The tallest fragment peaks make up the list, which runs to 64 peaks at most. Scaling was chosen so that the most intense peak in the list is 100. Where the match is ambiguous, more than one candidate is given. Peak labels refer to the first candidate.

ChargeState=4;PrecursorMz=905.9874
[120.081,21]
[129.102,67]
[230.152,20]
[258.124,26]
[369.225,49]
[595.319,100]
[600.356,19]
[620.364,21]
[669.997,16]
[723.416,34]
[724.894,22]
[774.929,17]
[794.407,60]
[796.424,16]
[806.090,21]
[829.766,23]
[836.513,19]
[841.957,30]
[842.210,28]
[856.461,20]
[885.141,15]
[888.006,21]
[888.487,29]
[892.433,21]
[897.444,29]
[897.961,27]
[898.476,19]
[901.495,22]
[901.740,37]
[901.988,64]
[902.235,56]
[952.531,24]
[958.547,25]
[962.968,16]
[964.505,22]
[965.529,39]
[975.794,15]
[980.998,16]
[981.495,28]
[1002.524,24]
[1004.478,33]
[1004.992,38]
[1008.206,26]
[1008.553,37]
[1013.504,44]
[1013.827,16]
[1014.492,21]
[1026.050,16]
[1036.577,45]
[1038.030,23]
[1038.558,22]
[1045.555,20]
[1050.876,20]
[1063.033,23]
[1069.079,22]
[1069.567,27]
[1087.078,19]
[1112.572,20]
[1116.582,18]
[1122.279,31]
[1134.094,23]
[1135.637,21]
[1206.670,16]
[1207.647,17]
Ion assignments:
m/z 120.08: imm F
m/z 258.12: b2
m/z 369.23: y3
m/z 595.32: y5
m/z 600.36: b5
m/z 723.42: y6
m/z 724.89: y13++
m/z 836.51: y7
m/z 856.46: b7
m/z 888.01: y16++
m/z 901.50: precursor-H2O++++
m/z 901.74: precursor-NH3++++
m/z 901.99: precursor-NH3++++ M+1
m/z 902.24: precursor-NH3++++ M+2
m/z 952.53: b8-NH3
m/z 965.53: y8
m/z 981.00: b17++
m/z 981.50: b17++ M+1
m/z 1036.58: y9
m/z 1038.56: b9-H2O
m/z 1045.56: y28+++
m/z 1069.08: y19++
m/z 1087.08: b19++
m/z 1135.64: y10
m/z 1206.67: y11
m/z 1207.65: precursor+++
Top hit: AWTKLQQLSGNKESFQNLVNQAVAEIKPEPPR, probability 0.99
Elemental formula: C161H258N46O49
Calculated mass: 3619.9111 Da
Error: +2.6 ppm
Bonds covered: 16 of 31
From protein: Redoxin domain protein (Amuc_0260, B2UMF4)
Observed mass: 3619.920 Da
Order not fixed by the main ion series: A1-W2, T3-K4, L8-E13, S14-Q16, L18-V19, N20-Q21, P28-E29, P30-R32

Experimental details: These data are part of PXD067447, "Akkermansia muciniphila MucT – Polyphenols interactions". The sample under study is from Akkermansia muciniphila ATCC BAA-835. The sample: strain: MucT (ATCC BAA-835); material: cells; medium: basal medium; treatment: vehicle control; time: 21 h. Digestion protease: trypsin. Fragmentation: HCD; instrument: Orbitrap Exploris 480.